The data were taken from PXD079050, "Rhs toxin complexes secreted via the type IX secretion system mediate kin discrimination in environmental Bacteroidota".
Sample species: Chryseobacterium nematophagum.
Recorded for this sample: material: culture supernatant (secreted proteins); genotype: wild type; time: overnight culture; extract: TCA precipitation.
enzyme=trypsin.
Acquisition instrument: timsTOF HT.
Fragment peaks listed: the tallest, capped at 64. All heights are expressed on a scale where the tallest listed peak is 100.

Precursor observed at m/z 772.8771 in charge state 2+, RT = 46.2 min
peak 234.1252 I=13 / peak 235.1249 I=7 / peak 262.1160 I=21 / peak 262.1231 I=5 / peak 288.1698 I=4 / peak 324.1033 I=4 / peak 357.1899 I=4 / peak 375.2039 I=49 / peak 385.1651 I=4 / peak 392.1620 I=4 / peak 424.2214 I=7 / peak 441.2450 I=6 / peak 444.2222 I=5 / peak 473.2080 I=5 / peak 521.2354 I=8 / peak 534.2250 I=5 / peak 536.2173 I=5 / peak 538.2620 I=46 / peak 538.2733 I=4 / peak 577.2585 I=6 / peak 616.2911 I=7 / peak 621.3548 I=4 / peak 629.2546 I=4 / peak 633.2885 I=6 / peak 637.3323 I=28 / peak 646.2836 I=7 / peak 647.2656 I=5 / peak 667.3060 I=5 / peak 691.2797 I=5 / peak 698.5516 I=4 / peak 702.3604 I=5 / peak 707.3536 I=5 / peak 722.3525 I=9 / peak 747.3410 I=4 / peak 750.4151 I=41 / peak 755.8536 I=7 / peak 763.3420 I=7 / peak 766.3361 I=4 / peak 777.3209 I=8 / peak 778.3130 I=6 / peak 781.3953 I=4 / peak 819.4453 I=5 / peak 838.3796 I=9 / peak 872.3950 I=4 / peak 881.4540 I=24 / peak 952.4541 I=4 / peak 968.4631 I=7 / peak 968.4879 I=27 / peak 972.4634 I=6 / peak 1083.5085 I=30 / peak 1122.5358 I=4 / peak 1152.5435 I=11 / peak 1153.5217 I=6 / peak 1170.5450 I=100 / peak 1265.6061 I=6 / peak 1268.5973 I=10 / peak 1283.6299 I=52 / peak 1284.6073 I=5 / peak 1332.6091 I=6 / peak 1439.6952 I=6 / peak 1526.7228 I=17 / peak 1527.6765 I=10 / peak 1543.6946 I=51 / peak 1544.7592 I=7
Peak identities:
a2	234.1252
b2	262.1160
b3-H2O	357.1899
b3	375.2039
y3	424.2214
int LVNN	441.2450
b4-H2O	444.2222
y4-NH3	521.2354
y4	538.2620
b5	577.2585
y5	637.3323
b6-H2O	646.2836
b6-NH3	647.2656
y6	750.4151
b7-H2O	777.3209
b7-NH3	778.3130
y7	881.4540
y8	968.4879
y9	1083.5085
y10-H2O	1152.5435
y10-NH3	1153.5217
y10	1170.5450
y11-H2O	1265.6061
y11	1283.6299
Ranking:
1. NFLSN[Deamidated]SMLVNNYK | 99%
PTMs: deamidation on N5; Protein's organism: Chryseobacterium nematophagum; Stretches of unproven order: N1-F2, N11-K13